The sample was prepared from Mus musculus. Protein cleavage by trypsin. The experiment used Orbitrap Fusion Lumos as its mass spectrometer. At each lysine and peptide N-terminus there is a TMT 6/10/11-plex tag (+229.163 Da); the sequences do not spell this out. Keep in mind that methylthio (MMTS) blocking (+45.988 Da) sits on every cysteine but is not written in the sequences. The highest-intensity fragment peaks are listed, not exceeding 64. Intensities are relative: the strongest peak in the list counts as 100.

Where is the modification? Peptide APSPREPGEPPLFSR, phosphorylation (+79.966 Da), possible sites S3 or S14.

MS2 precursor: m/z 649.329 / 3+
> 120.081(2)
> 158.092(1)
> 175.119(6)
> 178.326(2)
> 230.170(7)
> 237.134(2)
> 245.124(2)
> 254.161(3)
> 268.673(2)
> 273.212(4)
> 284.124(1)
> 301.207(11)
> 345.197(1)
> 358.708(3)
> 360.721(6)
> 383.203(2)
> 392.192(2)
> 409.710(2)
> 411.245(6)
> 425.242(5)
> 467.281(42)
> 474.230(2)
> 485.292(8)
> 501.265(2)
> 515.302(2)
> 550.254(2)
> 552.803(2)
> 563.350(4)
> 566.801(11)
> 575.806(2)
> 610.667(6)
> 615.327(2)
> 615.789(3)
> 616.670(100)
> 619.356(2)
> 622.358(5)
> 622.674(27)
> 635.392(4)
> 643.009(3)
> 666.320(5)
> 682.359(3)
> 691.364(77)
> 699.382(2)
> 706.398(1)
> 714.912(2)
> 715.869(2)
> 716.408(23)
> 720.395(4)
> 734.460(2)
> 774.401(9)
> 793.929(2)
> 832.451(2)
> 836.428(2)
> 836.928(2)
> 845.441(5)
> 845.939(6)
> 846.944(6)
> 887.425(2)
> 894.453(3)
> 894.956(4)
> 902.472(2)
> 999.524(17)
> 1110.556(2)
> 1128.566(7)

S3 bears the modification, and the peptide is APS[Phospho]PREPGEPPLFSR. On the basis of y_12(2+) at 691.364, y_6 at 716.408 and y_9 at 999.524, the site that fits is S3, not S14.

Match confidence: very high
What each peak is:
mz,ion
120.081,immonium F
158.092,y_1-17
175.119,y_1
230.170,tag ion
245.124,y_2-17
254.161,internal PR
273.212,a_1
284.124,internal EPG
301.207,b_1
358.708,y_6(2+)
360.721,b_5-98(2+)
383.203,internal PRE
392.192,y_3-17
409.710,b_5(2+)
425.242,b_6-98(2+)
467.281,b_3-98
474.230,b_6(2+)
566.801,b_9-98(2+)
615.327,b_10-98(2+)
615.789,b_9(2+)
616.670,precursor-98(3+)
619.356,y_5
666.320,internal PREPGE
682.359,y_12-18(2+)
691.364,y_12(2+)
699.382,y_6-17
716.408,y_6
720.395,b_12-98(2+)
774.401,y_14-98(2+)
793.929,b_13-98(2+)
902.472,y_8
999.524,y_9
1110.556,y_10-18
1128.566,y_10